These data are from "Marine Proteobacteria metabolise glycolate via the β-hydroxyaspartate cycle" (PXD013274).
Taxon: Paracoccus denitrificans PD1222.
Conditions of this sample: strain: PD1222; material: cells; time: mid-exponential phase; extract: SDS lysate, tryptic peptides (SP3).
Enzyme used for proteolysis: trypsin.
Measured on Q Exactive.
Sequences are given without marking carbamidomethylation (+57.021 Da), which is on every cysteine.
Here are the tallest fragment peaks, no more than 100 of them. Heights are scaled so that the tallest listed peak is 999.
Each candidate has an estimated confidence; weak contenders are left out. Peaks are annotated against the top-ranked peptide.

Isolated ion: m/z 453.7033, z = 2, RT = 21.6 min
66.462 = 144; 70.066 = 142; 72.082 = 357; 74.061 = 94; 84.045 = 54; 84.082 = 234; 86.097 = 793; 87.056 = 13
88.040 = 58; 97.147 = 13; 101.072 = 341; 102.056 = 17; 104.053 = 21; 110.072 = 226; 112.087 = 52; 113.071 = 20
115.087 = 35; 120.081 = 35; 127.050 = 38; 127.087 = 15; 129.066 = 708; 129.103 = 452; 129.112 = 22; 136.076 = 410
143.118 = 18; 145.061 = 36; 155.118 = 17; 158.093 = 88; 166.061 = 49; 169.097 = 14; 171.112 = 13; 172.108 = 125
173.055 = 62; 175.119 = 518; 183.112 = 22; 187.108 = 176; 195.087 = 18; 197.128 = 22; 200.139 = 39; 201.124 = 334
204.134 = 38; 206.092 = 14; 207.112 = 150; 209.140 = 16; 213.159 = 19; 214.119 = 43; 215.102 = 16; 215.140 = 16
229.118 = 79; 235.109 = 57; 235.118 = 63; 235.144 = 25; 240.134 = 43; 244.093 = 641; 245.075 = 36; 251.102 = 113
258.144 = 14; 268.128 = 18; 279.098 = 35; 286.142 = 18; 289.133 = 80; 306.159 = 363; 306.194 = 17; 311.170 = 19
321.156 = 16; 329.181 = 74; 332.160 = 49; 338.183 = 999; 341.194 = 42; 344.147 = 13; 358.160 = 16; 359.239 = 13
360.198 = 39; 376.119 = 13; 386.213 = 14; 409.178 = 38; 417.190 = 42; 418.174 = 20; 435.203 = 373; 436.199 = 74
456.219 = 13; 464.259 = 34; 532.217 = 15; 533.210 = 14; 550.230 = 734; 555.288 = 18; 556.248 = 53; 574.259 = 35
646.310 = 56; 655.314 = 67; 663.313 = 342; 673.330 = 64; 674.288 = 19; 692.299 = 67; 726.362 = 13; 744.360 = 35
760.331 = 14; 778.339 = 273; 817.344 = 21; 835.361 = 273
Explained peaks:
* 175.119 = y1 +R
* 306.159 = y2 +M
* 435.203 = y3 +E
* 550.230 = y4 +D
* 663.313 = y5 +L
* 332.160 = y5²⁺
* 778.339 = y6 +D
* 835.361 = y7 +G
* 129.066 = b2 +AG
* 244.093 = b3 +D
* 158.093 = y1-NH3
* 289.133 = y2-NH3
* 417.190 = y3-H2O
* 418.174 = y3-NH3
* 532.217 = y4-H2O
* 760.331 = y6-H2O
* 817.344 = y7-H2O
* 409.178 = y7-H2O²⁺
* 101.072 = a2
* 145.061 = int. GD-CO
* 173.055 = int. GD
* 201.124 = int. DL-CO
* 229.118 = int. DL
* 245.075 = int. DE
* 286.142 = int. GDL
* 344.147 = int. DLD
* 358.160 = int. LDE
* 376.119 = int. DEM
* 84.045 = Imm-E-H2O
* 86.097 = Imm-L/I
* 88.040 = Imm-D
* 102.056 = Imm-E
* 104.053 = Imm-M
* 112.087 = Imm-R-NH3
* 129.112 = Imm-R
Putative peptide: AGDLDEMR (99%)
Modified residues: none; Molecular formula: C35H59N11O15S; Share of listed intensity explained: 56%; Backbone bonds with an ion: 7 of 7; Source protein: Aminopyrimidine aminohydrolase (Pden_0035, A1AY08); Organism: Paracoccus denitrificans; Measured neutral mass: 905.392 Da; Order not fixed by the main ion series: none